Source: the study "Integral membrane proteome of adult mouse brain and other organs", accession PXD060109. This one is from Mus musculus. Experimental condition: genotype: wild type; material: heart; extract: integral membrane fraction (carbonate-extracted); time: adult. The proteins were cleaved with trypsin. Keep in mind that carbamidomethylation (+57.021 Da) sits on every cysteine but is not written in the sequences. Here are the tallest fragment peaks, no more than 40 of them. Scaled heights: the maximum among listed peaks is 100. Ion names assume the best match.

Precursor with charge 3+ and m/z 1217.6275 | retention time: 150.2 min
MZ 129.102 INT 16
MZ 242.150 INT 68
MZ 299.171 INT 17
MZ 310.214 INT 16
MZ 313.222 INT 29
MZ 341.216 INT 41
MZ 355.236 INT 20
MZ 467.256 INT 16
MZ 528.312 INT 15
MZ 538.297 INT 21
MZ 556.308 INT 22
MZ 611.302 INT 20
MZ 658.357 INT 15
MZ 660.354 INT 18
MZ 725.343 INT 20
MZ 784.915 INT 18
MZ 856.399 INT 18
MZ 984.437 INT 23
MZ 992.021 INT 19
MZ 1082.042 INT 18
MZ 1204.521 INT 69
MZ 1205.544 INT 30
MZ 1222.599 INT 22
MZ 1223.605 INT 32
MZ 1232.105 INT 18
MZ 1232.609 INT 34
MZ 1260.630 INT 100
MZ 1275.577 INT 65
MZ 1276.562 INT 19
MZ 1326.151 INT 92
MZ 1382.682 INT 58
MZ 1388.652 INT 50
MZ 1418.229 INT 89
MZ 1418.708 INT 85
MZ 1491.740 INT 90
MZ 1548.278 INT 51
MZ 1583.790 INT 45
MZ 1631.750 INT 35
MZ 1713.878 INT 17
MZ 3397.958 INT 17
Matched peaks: y10++ (538.297) | y14++ (784.915) | y22++ (1232.105) | y23++ (1260.630) | y24++ (1326.151) | y25++ (1382.682) | y26++ (1418.229) | y27++ (1491.740) | y28++ (1548.278) | y29++ (1583.790) | b7 (556.308) | y22-NH3++ (1223.605) | b6-H2O (467.256) | a7 (528.312) | y22++ M+1 (1232.609)
Possible identities:
1. GAVGSLALFALMGTTVCSAFQHLGWIRPGLGYGSR: strong
Explained intensity: 48% | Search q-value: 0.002 | Species: Mus musculus | Order not shown by the fragments: G1-L6, T14-Q21, H22-W25, I26-R35